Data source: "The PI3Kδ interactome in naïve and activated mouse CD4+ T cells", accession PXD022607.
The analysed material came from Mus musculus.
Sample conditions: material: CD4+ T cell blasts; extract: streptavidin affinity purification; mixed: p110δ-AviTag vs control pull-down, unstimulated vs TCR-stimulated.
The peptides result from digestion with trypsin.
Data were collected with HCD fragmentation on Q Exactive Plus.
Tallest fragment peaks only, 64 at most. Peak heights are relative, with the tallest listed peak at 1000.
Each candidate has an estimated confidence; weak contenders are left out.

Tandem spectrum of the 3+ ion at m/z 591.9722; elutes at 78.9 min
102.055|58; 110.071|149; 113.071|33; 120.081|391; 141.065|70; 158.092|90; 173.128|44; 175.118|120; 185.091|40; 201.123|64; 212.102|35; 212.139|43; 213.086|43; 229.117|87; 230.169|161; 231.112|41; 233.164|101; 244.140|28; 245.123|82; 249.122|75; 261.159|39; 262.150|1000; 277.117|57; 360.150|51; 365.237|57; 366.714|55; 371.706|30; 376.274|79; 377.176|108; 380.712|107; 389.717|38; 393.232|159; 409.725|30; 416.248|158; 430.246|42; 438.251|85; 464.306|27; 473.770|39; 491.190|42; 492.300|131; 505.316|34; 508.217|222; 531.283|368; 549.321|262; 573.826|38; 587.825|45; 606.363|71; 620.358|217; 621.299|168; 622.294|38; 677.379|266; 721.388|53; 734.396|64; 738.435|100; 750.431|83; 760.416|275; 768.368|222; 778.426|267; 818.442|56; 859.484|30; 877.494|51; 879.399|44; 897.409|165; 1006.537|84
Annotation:
175.118 y1+ +R
262.150 y2+ +S
377.176 y3+ +D
508.217 y4+ +M
621.299 y5+ +I
768.368 y6+ +F
897.409 y7+ +E
393.232 b1+ +(tmt)-Y
492.300 b2+ +V
549.321 b3+ +G
620.358 b4+ +A
677.379 b5+ +G
778.426 b6+ +T
877.494 b7+ +V
1006.537 b8+ +E
158.092 y1-NH3+
244.140 y2-H2O+
245.123 y2-NH3+
360.150 y3-NH3+
491.190 y4-NH3+
879.399 y7-H2O+
760.416 b6-H2O+
859.484 b7-H2O+
365.237 a1+
464.306 a2+
750.431 a6+
173.128 int(TV-CO)
201.123 int(TV)
229.117 int(VE)
233.164 int(FI-CO)
249.122 int(EF-CO)
261.159 int(FI)
277.117 int(EF)
102.055 imm E
120.081 imm F
230.169 tag ion
Best match: (tmt)-YVGAGTVEFIMDSR
Reliability: 99%
Other contenders: none
Modified residues: a TMT 6/10/11-plex tag on the N-terminus | Molecular formula: C76[13C]4H125N18[15N]O24S | Calculated monoisotopic mass: 1772.8970 Da | Precursor error: -1.3 ppm | Share of listed intensity explained: 73% | Residues the ladder does not order: none